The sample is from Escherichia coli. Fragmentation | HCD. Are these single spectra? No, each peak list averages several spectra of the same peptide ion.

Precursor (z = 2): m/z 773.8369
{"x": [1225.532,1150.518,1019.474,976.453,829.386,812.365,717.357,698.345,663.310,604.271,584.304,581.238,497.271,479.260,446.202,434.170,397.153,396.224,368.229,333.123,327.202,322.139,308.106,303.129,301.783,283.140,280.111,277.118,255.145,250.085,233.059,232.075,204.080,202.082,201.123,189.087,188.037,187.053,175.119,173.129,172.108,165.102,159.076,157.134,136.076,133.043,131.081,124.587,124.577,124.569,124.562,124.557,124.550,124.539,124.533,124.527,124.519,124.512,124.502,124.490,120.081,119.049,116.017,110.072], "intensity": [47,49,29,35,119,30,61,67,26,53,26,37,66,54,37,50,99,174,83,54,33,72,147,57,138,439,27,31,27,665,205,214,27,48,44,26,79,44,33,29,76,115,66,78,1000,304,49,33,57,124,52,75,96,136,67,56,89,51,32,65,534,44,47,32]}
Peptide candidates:
* SAYPGQITSNMFC(cam)A: confident, 99%
PTMs: carbamidomethylation on C13
Formula: C66H99N17O22S2
Matched intensity: 60%
Order not shown by the fragments: S1-A2, P4-Q6, T8-N10, C13-A14
Labelled peaks: immonium F 120.081, a2 131.081, immonium C(cam) 133.043, immonium Y 136.076, b2 159.076, y2-H2O 232.075, y2 250.085, internal PGQ 283.140, internal TSN 303.129, b3 322.139, internal SNM 333.123, internal PGQI 396.224, y3 397.153, internal TSNM 434.170, internal YPGQ 446.202, internal PGQIT 497.271, internal PGQITS 584.304, b6 604.271, b7 717.357, b10 1019.474, b11 1150.518, y11 1225.532